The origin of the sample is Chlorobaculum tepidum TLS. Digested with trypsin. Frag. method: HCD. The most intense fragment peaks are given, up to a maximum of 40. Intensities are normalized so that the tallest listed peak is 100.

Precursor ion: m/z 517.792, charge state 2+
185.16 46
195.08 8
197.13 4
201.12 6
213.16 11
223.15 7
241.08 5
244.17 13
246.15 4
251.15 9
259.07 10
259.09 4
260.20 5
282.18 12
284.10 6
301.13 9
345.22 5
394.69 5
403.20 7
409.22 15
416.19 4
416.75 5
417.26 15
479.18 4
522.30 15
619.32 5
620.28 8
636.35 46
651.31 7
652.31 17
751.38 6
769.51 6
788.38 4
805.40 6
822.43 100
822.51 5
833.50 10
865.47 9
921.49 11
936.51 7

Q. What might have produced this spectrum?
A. LVWNIYAR
Confidence: firm, 99%

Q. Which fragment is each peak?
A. 246.15 (y2), 409.22 (y3), 522.30 (y4), 636.35 (y5), 822.43 (y6), 921.49 (y7), 213.16 (b2), 619.32 (y5-17), 805.40 (y6-17), 403.20 (y6-17(2+)), 185.16 (a2), 301.13 (internal WN)

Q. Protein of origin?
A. Uncharacterized protein (CT0397, Q8KFD0), residues 184 to 191.

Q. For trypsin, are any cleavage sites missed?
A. Missed sites: 0.

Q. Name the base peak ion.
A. m/z 822.43, ion y6, the last 6 residues (WNIYAR), charge 1+.